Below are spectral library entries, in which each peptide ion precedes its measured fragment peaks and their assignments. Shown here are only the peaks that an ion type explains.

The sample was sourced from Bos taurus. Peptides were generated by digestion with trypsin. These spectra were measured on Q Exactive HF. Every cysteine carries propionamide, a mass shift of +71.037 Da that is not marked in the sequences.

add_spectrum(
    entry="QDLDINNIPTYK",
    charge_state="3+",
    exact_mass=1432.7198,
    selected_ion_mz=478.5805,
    data={
    129.102: (0.43, "y1-H2O"),
    130.086: (0.16, "y1-NH3"),
    136.076: (0.28, "immonium Y"),
    147.113: (0.30, "y1"),
    171.113: (0.06, "internal PT-CO"),
    181.097: (0.15, "internal PT-H2O"),
    199.107: (0.09, "internal PT"),
    201.123: (0.11, "internal DL-CO"),
    229.094: (0.06, "internal NN"),
    229.118: (0.09, "internal DL"),
    244.092: (0.08, "b2"),
    254.644: (0.14, "y4++"),
    310.176: (0.39, "y2"),
    340.150: (0.07, "b3-NH3"),
    357.176: (0.09, "b3"),
    393.213: (0.05, "y3-H2O"),
    411.224: (0.18, "y3"),
    454.191: (0.24, "b4-H2O"),
    455.179: (0.18, "b4-NH3"),
    472.202: (0.28, "b4"),
    490.267: (0.15, "y4-H2O"),
    508.277: (1.00, "y4"),
    557.292: (0.06, "a5"),
    567.277: (0.06, "b5-H2O"),
    568.265: (0.05, "b5-NH3"),
    585.287: (0.09, "b5"),
    681.316: (0.10, "b6-H2O"),
    682.310: (0.07, "b6-NH3"),
    699.327: (0.07, "b6"),
    795.358: (0.06, "b7-H2O"),
    796.355: (0.13, "b7-NH3"),
    813.369: (0.08, "b7")
}
)
Conf.: 0.99

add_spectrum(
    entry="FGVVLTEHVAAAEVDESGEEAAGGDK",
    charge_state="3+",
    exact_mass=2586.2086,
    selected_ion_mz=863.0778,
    data={
    205.097: (0.30, "b2"),
    304.166: (0.44, "b3"),
    332.108: (0.12, "internal DES"),
    375.238: (0.16, "a4"),
    376.183: (0.38, "y4"),
    403.234: (0.22, "b4"),
    447.221: (0.28, "y5"),
    518.257: (0.34, "y6"),
    647.300: (0.24, "y7"),
    769.891: (0.13, "b15++"),
    833.362: (0.65, "y9"),
    883.459: (0.14, "b8"),
    920.388: (0.92, "y10"),
    982.531: (0.20, "b9"),
    1049.422: (0.31, "y11"),
    1053.561: (0.34, "b10"),
    1124.607: (0.52, "b11"),
    1164.458: (1.00, "y12"),
    1195.642: (0.32, "b12"),
    1263.530: (0.24, "y13"),
    1324.678: (0.44, "b13")
}
)
Conf.: 0.99

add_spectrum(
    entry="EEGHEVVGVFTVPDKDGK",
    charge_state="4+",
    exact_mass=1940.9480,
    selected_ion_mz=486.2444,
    data={
    147.112: (0.14, "y1"),
    157.097: (0.08, "internal VG"),
    173.128: (0.32, "internal TV-CO"),
    185.093: (0.07, "internal PD-CO"),
    201.123: (0.14, "internal TV"),
    204.134: (0.19, "y2"),
    213.086: (0.09, "internal PD"),
    221.128: (0.11, "internal FT-CO"),
    231.114: (0.23, "internal FT-H2O"),
    249.123: (0.13, "internal FT"),
    319.160: (0.11, "y3"),
    330.175: (0.25, "y6++"),
    341.183: (0.17, "internal PDK"),
    429.242: (0.07, "y4-H2O"),
    435.160: (0.14, "b4-H2O"),
    447.258: (0.16, "y4"),
    456.209: (0.21, "internal PDKD"),
    503.763: (0.17, "y9++"),
    562.278: (0.09, "y5"),
    564.205: (0.53, "b5-H2O"),
    641.323: (0.13, "y6-H2O"),
    659.333: (1.00, "y6"),
    663.272: (0.52, "b6-H2O"),
    681.282: (0.07, "b6"),
    758.400: (0.13, "y7"),
    762.342: (0.08, "b7-H2O"),
    819.358: (0.22, "b8-H2O"),
    837.363: (0.10, "b8"),
    859.444: (0.12, "y8"),
    936.445: (0.10, "b9")
}
)
Conf.: 0.99

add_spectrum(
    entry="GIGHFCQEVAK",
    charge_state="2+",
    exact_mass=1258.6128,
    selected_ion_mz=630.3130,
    data={
    101.071: (0.35, "immonium Q"),
    110.071: (0.45, "immonium H"),
    120.082: (0.11, "immonium F"),
    129.102: (0.71, "y1-H2O"),
    130.086: (0.32, "y1-NH3"),
    143.118: (0.73, "a2"),
    147.112: (0.97, "y1"),
    167.093: (0.27, "internal GH-CO"),
    171.113: (0.21, "b2"),
    195.088: (0.49, "internal GH"),
    200.140: (0.19, "a3"),
    201.124: (0.21, "y2-NH3"),
    218.149: (0.89, "y2"),
    317.220: (0.32, "y3"),
    337.197: (0.47, "a4"),
    365.194: (0.22, "b4"),
    472.210: (0.23, "b8++"),
    508.244: (0.13, "y8-NH3++"),
    512.260: (0.28, "b5"),
    516.748: (0.69, "y8++"),
    545.257: (0.74, "y9++"),
    557.287: (0.36, "y5-NH3"),
    601.804: (0.11, "y10++"),
    748.368: (0.55, "y6"),
    895.434: (1.00, "y7"),
    1032.480: (0.12, "y8"),
    1042.477: (0.32, "b9"),
    1089.516: (0.18, "y9")
}
)
Conf.: 0.99

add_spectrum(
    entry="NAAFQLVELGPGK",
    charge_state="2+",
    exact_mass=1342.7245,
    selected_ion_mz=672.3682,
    data={
    101.071: (0.32, "immonium Q"),
    120.081: (0.60, "immonium F"),
    129.102: (0.60, "y1-H2O"),
    130.087: (0.27, "y1-NH3"),
    147.112: (0.51, "y1"),
    158.092: (0.52, "a2"),
    186.088: (1.00, "b2"),
    240.098: (0.24, "b3-NH3"),
    257.124: (0.69, "b3"),
    290.147: (0.23, "internal AAF"),
    301.187: (0.35, "y3"),
    358.208: (0.27, "y4"),
    471.291: (0.33, "y5"),
    699.403: (0.41, "y7"),
    744.396: (0.27, "b7"),
    812.482: (0.51, "y8"),
    1087.612: (0.57, "y10")
}
)
Conf.: 0.99

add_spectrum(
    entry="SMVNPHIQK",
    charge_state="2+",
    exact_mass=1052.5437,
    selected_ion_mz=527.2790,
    data={
    84.044: (0.03, "immonium Q-NH3"),
    84.081: (0.08, "immonium K-NH3"),
    86.097: (0.05, "immonium L/I"),
    87.056: (0.04, "immonium N"),
    104.053: (0.04, "immonium M"),
    129.102: (0.11, "y1-H2O"),
    130.086: (0.08, "y1-NH3"),
    147.113: (0.14, "y1"),
    186.124: (0.05, "internal VN-CO"),
    191.085: (1.00, "a2"),
    203.121: (0.07, "internal MV-CO"),
    214.119: (0.16, "internal VN"),
    219.080: (0.97, "b2"),
    223.156: (0.03, "internal HI-CO"),
    231.118: (0.04, "internal MV"),
    235.119: (0.20, "internal PH"),
    242.149: (0.04, "internal IQ"),
    251.151: (0.06, "internal HI"),
    257.159: (0.06, "y2-H2O"),
    258.145: (0.08, "y2-NH3"),
    263.160: (0.04, "y4++"),
    275.171: (0.11, "y2"),
    311.686: (0.04, "y5++"),
    318.147: (0.15, "b3"),
    348.203: (0.07, "internal PHI"),
    349.159: (0.03, "internal NPH"),
    368.709: (0.06, "y6++"),
    388.255: (0.15, "y3"),
    418.243: (0.12, "y7++"),
    448.227: (0.03, "internal VNPH"),
    476.261: (0.07, "internal PHIQ"),
    525.311: (0.25, "y4"),
    622.367: (0.61, "y5"),
    719.382: (0.06, "y6-NH3"),
    736.408: (0.26, "y6"),
    835.477: (0.28, "y7")
}
)
Conf.: 0.99